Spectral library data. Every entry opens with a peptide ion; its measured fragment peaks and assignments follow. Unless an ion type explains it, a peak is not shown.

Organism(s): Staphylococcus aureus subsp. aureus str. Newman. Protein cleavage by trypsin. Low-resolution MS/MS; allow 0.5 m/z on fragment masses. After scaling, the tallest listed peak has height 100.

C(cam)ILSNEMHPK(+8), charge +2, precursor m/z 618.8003
234.19   3 [y2-H2O]
246.08   41 [a2]
252.22   18 [y2]
274.12   20 [b2]
359.28   3 [a3]
387.25   12 [b3]
389.30   8 [y3]
474.31   5 [b4]
482.35   15 [y8^2]
520.33   10 [y4]
609.63   100 [p-H2O^2]
649.39   8 [y5]
763.42   23 [y6]
850.48   75 [y7]
851.48   5 [y7 M+1]
945.60   8 [y8-H2O]
963.57   96 [y8]
964.57   6 [y8 M+1]
985.54   41 [b8]
1082.63   5 [b9]
1083.55   3 [b9 M+1]
Probability: 99%

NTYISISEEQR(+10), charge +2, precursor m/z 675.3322
361.21   7 [b3-H2O]
379.32   21 [b3]
474.36   5 [b4-H2O]
492.30   18 [b4]
567.87   12 [y9^2]
571.39   20 [y4]
658.41   68 [y5]
666.21   79 [p-H2O^2]
761.58   7 [b7-H2O]
771.46   17 [y6]
858.55   100 [y7]
971.66   43 [y8]
1037.71   4 [b9]
1134.69   26 [y9]
1165.78   4 [b10]
Probability: 99%

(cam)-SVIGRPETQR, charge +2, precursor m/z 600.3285
175.19   10 [y1]
216.20   38 [a2]
226.25   6 [b2-H2O]
244.17   25 [b2]
339.37   5 [b3-H2O]
357.45   7 [b3]
404.32   53 [y3]
405.50   7 [y3 M+1]
479.00   13 [y8^2]
528.65   24 [y9^2]
570.47   50 [b5]
591.24   96 [p-H2O^2]
630.44   94 [y5]
631.43   16 [y5 M+1]
667.63   6 [b6]
796.55   76 [b7]
797.63   15 [b7 M+1]
843.50   5 [y7]
939.62   100 [y8-NH3]
940.67   26 [y8-NH3 M+1]
956.72   7 [y8]
1025.66   34 [b9]
1026.68   13 [b9 M+1]
Probability: 85%